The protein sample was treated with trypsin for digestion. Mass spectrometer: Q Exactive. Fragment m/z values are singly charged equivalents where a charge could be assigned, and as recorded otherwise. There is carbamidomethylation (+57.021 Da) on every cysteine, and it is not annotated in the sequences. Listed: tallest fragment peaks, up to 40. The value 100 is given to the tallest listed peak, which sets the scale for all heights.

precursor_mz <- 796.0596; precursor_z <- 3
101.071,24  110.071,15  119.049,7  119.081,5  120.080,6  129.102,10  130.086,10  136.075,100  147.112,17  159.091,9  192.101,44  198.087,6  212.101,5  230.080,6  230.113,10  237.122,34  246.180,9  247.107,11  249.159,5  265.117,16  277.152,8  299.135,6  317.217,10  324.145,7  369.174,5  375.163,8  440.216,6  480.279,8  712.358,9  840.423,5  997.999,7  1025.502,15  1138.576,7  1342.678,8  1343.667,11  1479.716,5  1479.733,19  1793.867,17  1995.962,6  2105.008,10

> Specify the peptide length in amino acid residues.
Its length is 21 residues.

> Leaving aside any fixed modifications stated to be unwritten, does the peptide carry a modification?
No reportable modification.

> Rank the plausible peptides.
{"YTQSLGAWHGFIGQQTMYAVK": "99%"}

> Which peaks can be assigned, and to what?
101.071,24[Q immonium]  110.071,15[H immonium]  119.049,7[unknown]  119.081,5[unknown]  120.080,6[F immonium]  129.102,10[y1-H2O]  130.086,10[y1-NH3]  136.075,100[Y immonium]  147.112,17[y1]  159.091,9[W immonium]  192.101,44[unknown]  198.087,6[unknown]  212.101,5[int(TQ-H2O)]  230.080,6[unknown]  230.113,10[int(TQ)]  237.122,34[a2]  246.180,9[y2]  247.107,11[b2-H2O]  249.159,5[unknown]  265.117,16[b2]  277.152,8[unknown]  299.135,6[unknown]  317.217,10[y3]  324.145,7[int(WH)]  369.174,5[unknown]  375.163,8[b3-H2O]  440.216,6[unknown]  480.279,8[y4]  712.358,9[unknown]  840.423,5[y7]  997.999,7[unknown]  1025.502,15[y9]  1138.576,7[y10]  1342.678,8[y12]  1343.667,11[unknown]  1479.716,5[unknown]  1479.733,19[y13]  1793.867,17[y16]  1995.962,6[unknown]  2105.008,10[y19-NH3]